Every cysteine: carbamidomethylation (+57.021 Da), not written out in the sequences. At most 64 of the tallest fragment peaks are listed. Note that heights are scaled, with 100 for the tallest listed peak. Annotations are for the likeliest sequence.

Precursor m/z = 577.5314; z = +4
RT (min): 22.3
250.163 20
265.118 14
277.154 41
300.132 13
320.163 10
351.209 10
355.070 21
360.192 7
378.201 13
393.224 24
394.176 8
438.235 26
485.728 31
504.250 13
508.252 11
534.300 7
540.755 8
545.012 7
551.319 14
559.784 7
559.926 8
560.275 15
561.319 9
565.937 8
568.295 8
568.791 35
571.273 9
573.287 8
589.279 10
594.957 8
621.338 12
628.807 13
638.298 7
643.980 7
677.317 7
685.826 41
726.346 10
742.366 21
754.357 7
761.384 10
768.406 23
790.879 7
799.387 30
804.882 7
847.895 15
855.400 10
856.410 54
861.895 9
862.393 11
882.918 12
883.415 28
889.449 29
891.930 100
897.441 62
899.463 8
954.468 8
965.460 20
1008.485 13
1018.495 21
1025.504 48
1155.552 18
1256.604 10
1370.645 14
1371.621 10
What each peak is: 438.24 (y4+), 551.32 (y5+), 889.45 (y9+), 1018.50 (y10+), 1155.55 (y11+), 1256.60 (y12+), 628.81 (y12++), 1370.65 (y13+), 685.83 (y13++), 742.37 (y14++), 799.39 (y15++), 856.41 (y16++), 571.27 (y16+++), 891.93 (y17++), 594.96 (y17+++), 965.46 (y18++), 643.98 (y18+++), 277.15 (b2+), 378.20 (b3+), 534.30 (y5-NH3+), 677.32 (y13-NH3++), 790.88 (y15-NH3++), 847.90 (y16-NH3++), 882.92 (y17-H2O++), 883.42 (y17-NH3++), 360.19 (b3-H2O+), 265.12 (int. YT), 300.13 (int. ANN), 320.16 (int. TFA)
Hits:
#1 IYTFANNINTHEGGSHLSGFK (prob. 99%)
Theoretical neutral mass: 2306.1080 Da
Backbone bonds with an ion: 13 of 20
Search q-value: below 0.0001
Protein match: DNA gyrase subunit B (gyrB, O33367)
Location: 278-298
Measured neutral mass: 2306.096 Da
Residues the ladder does not order: I1-Y2, G13-H16, S18-K21
Looks chimeric with: KQEFLDFAR/2 at m/z 577.30, with 393.22 (y3+), 508.25 (y4+), 621.34 (y5+), 761.38 (b6+), 768.41 (y6+), 897.44 (y7+), 1025.50 (y8+)

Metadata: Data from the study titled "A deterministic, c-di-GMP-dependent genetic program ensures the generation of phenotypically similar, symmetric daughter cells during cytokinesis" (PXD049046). The sample was sourced from Myxococcus xanthus. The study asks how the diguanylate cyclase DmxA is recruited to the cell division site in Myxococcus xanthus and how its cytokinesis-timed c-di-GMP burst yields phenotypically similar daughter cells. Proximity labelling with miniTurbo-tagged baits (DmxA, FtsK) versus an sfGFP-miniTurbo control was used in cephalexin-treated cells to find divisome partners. The sample: material: cells; treatment: biotin 100 µM and cephalexin 35 µg/ml; time: 4 h; medium: 1% CTT liquid medium; extract: streptavidin enrichment of biotinylated proteins, on-bead tryptic digest. The digestion used trypsin. Measured on Orbitrap Exploris 480 (HCD).